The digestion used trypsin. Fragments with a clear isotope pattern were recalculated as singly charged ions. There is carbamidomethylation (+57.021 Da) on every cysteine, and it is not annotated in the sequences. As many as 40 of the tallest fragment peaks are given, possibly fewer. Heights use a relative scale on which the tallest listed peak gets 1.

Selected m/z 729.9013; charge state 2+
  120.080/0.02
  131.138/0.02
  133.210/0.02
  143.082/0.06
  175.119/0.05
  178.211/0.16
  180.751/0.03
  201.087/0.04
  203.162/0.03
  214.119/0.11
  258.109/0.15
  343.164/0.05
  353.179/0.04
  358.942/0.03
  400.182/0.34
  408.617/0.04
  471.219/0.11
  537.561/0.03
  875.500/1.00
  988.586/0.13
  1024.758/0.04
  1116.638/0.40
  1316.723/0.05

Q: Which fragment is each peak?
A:
y1 175.119
y7 875.500
y8 988.586
y10 1116.638
y12 1316.723
b1 143.082
b2 214.119
b3 343.164
b4 400.182
b5 471.219
AE internal 201.087
AEG internal 258.109

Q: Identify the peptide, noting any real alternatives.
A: [+43.0058]-VAEGALPVYLLDR (fairly high)

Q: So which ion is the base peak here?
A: Ion y7 is the peak at m/z 875.500: the last 7 residues (PVYLLDR), charge 1+.

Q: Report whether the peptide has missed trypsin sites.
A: No.

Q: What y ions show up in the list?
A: y1, y7, y8, y10 and y12.